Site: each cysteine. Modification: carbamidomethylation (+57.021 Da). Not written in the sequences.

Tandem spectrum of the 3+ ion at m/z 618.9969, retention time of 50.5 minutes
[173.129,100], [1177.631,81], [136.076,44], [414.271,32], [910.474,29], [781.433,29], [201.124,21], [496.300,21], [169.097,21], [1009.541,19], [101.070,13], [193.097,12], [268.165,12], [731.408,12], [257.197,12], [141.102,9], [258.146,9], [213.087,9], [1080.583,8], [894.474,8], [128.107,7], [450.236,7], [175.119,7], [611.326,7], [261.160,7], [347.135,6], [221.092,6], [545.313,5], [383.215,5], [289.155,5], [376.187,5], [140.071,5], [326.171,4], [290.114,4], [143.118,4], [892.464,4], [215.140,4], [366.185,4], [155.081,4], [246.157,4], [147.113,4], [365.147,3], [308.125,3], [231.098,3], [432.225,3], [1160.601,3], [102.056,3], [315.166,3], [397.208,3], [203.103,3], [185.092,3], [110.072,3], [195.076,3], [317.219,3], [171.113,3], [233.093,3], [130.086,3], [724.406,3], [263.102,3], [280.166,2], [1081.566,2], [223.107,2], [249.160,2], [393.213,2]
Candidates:
1. TVGYSGLPAVEGLDLHAR	near certain
Theoretical neutral mass: 1853.9636 Da; Explained intensity: 72%; Backbone bonds with an ion: 13 of 17; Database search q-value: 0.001; Order not shown by the fragments: T1-V2, Y4-L7
Fragment ions:
[173.129,100] (a2), [1177.631,81] (y11), [136.076,44] (imm(Y)), [414.271,32] (none), [910.474,29] (y8), [781.433,29] (y7), [201.124,21] (b2), [496.300,21] (y4), [169.097,21] (internal PA), [1009.541,19] (y9), [101.070,13] (none), [193.097,12] (internal GY-CO), [268.165,12] (internal GLP), [731.408,12] (none), [257.197,12] (none), [141.102,9] (internal PA-CO), [258.146,9] (b3), [213.087,9] (none), [1080.583,8] (y10), [894.474,8] (none), [128.107,7] (none), [450.236,7] (none), [175.119,7] (y1), [611.326,7] (y5), [261.160,7] (none), [347.135,6] (none), [221.092,6] (internal GY), [545.313,5] (none), [383.215,5] (y3), [289.155,5] (none), [376.187,5] (none), [140.071,5] (none), [326.171,4] (none), [290.114,4] (internal GYS-H2O), [143.118,4] (internal GL-CO), [892.464,4] (y8-H2O), [215.140,4] (none), [366.185,4] (y3-NH3), [155.081,4] (none), [246.157,4] (y2), [147.113,4] (none), [365.147,3] (internal GYSG), [308.125,3] (internal GYS), [231.098,3] (none), [432.225,3] (none), [1160.601,3] (y11-NH3), [102.056,3] (imm(E)), [315.166,3] (none), [397.208,3] (internal PAVE), [203.103,3] (none), [185.092,3] (none), [110.072,3] (imm(H)), [195.076,3] (none), [317.219,3] (none), [171.113,3] (internal GL), [233.093,3] (none), [130.086,3] (none), [724.406,3] (y6), [263.102,3] (none), [280.166,2] (none), [1081.566,2] (none), [223.107,2] (none), [249.160,2] (none), [393.213,2] (none)

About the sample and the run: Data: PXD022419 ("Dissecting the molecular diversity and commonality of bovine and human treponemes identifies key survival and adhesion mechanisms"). Sample details: organism: Treponema pedis; material: cell pellet. For digestion, trypsin was used. The mass spectrometer was Q Exactive.